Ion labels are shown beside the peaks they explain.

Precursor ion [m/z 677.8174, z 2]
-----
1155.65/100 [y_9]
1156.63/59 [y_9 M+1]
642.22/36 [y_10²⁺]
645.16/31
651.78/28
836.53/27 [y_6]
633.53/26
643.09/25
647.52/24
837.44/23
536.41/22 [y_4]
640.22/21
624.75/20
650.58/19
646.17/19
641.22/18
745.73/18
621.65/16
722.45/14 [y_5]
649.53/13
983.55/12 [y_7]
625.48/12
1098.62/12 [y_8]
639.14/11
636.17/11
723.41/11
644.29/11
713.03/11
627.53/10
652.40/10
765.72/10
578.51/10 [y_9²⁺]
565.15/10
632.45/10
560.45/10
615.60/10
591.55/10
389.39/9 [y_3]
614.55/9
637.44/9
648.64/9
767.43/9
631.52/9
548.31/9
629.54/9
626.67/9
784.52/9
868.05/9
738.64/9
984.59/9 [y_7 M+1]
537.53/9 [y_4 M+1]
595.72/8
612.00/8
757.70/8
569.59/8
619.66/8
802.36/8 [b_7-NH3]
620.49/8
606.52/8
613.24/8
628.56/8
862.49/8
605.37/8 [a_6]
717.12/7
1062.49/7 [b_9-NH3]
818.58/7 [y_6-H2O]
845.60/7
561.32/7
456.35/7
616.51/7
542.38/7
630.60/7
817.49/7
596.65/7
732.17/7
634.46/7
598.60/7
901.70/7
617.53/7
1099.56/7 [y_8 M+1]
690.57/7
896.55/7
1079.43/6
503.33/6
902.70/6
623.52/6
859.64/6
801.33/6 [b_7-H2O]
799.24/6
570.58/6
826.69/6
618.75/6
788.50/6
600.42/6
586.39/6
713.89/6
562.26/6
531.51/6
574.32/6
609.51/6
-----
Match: AQGDFNE(+57.02)FIEK
Assignment confidence: 75%
Other candidates: anything else [25%]

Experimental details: Source organism: Drosophila melanogaster. The peptides result from digestion with trypsin. The peptide ions were fragmented by CID; the mass spectrometer was LTQ Orbitrap Velos. The fragment scans are low resolution (about ±0.5 m/z).